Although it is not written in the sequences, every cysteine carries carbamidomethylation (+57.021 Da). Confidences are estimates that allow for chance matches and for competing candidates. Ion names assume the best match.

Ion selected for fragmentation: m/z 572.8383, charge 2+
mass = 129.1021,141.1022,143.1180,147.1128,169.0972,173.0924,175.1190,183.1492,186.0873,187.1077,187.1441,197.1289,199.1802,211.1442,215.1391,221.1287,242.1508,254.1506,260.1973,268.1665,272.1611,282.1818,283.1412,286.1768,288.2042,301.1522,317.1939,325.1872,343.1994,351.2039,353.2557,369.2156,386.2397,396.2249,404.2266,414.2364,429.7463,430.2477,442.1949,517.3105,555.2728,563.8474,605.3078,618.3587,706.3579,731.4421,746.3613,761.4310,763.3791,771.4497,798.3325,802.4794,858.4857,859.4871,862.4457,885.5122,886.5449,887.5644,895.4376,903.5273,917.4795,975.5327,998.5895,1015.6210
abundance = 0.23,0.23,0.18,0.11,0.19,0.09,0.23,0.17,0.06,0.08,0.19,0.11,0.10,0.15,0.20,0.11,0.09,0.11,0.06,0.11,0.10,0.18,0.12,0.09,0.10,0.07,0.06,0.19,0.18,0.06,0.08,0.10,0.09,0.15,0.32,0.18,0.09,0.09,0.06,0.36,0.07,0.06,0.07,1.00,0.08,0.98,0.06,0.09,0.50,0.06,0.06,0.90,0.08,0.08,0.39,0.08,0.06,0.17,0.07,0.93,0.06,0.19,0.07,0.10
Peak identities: {"175.1190": "y1", "317.1939": "y3", "404.2266": "y4", "517.3105": "y5", "618.3587": "y6", "731.4421": "y7", "802.4794": "y8", "903.5273": "y9", "242.1508": "b3", "343.1994": "b4", "414.2364": "b5", "885.5122": "y9-H2O", "325.1872": "b4-H2O", "396.2249": "b5-H2O", "386.2397": "a5", "173.0924": "internal TA", "187.1441": "internal IT-CO", "197.1289": "internal IT-H2O", "215.1391": "internal IT", "254.1506": "internal GIT-H2O", "268.1665": "internal ITA-H2O", "272.1611": "internal GIT", "286.1768": "internal ITA"}
Ranked matches:
- AGITALTLSAAR [99%]
Modifications: none | Formula: C49H89N15O16 | Precursor mass error: +0.8 ppm | Share of listed intensity explained: 58% | Cleavages seen: 8 of 11 | Species: Mycobacterium tuberculosis | Observed mass: 1143.662 Da | Residues the ladder does not order: A1-I3

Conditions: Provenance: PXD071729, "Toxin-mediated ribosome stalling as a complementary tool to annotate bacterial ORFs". Sample from Mycobacterium tuberculosis H37Rv. Digest: trypsin. The spectra were recorded on Orbitrap Eclipse.